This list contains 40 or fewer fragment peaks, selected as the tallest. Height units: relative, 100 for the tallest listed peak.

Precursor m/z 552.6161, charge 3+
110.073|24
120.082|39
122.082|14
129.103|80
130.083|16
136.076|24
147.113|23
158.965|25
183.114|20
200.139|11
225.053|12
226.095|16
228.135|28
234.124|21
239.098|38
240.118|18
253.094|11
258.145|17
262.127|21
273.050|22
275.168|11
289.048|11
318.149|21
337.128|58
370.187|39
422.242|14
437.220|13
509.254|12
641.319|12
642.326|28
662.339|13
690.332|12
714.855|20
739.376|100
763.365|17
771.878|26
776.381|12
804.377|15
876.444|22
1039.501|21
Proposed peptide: INFNKYHPGYFQK 99%
Chemical formula: C80H110N20O19
Calculated monoisotopic mass: 1654.8256 Da
Precursor mass error: +0.5 ppm
Share of listed intensity explained: 58%
Backbone bonds with an ion: 10 of 12
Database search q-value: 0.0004
Order not fixed by the main ion series: N4-K5, G9-Y10
Ions assigned: 147.11 -> y(1) | 275.17 -> y(2) | 422.24 -> y(3) | 642.33 -> y(5) | 739.38 -> y(6) | 370.19 -> y(6)++ | 876.44 -> y(7) | 1039.50 -> y(8) | 641.32 -> y(10)++ | 714.86 -> y(11)++ | 771.88 -> y(12)++ | 228.14 -> b(2) | 129.10 -> y(1)-H2O | 258.15 -> y(2)-NH3 | 763.37 -> b(6)-NH3 | 200.14 -> a(2) | 110.07 -> Imm-H | 120.08 -> Imm-F | 136.08 -> Imm-Y

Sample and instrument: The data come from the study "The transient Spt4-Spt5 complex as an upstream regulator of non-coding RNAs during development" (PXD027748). Sample origin: Paramecium tetraurelia. The study examines the role of the Spt4-Spt5 elongation complex in germline non-coding transcription during meiosis in Paramecium tetraurelia. Cells expressing 3xFLAG-tagged Spt4mB or Spt5m, and control cells, were harvested at the start of the sexual cycle, and anti-FLAG pull-downs were analysed by mass spectrometry to identify interacting proteins. Conditions of this sample: material: whole-cell extract; time: beginning of sexual cycle (meiosis); medium: WGP medium, then starved; extract: anti-FLAG immunoprecipitate. Peptides were produced with trypsin as the protease. The instrument used was Q Exactive.